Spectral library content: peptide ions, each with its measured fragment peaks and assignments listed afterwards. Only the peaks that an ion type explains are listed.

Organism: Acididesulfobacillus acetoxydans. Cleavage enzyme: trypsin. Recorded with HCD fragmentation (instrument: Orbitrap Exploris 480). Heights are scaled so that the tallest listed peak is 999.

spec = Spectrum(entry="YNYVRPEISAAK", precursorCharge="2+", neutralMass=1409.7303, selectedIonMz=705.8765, m_z=np.array([101.1083, 129.1029, 130.0871, 136.0766, 147.1134, 200.1418, 218.1511, 250.1223, 261.0862, 278.1147, 289.1892, 376.2210, 441.1804, 489.3064, 518.2747, 552.7786, 561.7868, 567.3226, 588.2979, 597.3048, 624.3452, 632.8297, 696.3528, 696.8738, 715.4050, 854.4739, 871.5063, 922.4401, 970.5699, 1007.5330, 1035.5282, 1094.5646, 1104.5496, 1122.5702, 1165.6113, 1193.6018, 1236.6475, 1264.6367]), y=np.array([64, 852, 548, 661, 902, 157, 745, 69, 73, 443, 272, 234, 200, 120, 100, 173, 165, 143, 159, 74, 234, 90, 299, 212, 269, 111, 166, 480, 141, 97, 333, 100, 101, 379, 409, 692, 564, 999]), ann=["immonium K", "y(1)-H2O", "y(1)-NH3", "immonium Y", "y(1)", "y(2)-H2O", "y(2)", "a(2)", "b(2)-NH3", "b(2)", "y(3)", "y(4)", "b(3)", "y(5)", "b(8)++", "b(9)-H2O++", "b(9)++", "y(10)++", "b(10)-H2O++", "b(10)++", "y(11)++", "b(11)++", "b(5)", "precursor-H2O++", "y(7)", "y(8)-NH3", "y(8)", "b(7)", "y(9)", "a(8)", "b(8)", "a(9)", "b(9)-H2O", "b(9)", "a(10)", "b(10)", "a(11)", "b(11)"])
Certainty: 99%

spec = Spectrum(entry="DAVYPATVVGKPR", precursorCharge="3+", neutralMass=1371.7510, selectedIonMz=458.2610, m_z=np.array([136.0764, 159.0774, 175.1198, 187.0722, 252.1351, 258.1431, 270.1468, 272.1742, 286.1422, 332.1617, 369.2159, 378.7422, 414.2614, 453.7819, 462.7874, 535.3123, 544.3201, 556.3583, 655.4340, 756.4781, 827.5157, 924.5673]), y=np.array([399, 529, 241, 521, 57, 157, 102, 65, 180, 42, 101, 73, 77, 203, 999, 67, 331, 450, 212, 408, 319, 264]), ann=["immonium Y", "a(2)", "y(1)", "b(2)", "internal PAT-H2O", "a(3)", "internal PAT", "y(2)", "b(3)", "internal YPA", "internal PATV", "y(7)++", "y(8)++", "y(9)-H2O++", "y(9)++", "y(10)-H2O++", "y(10)++", "y(5)", "y(6)", "y(7)", "y(8)", "y(9)"])
Certainty: 99%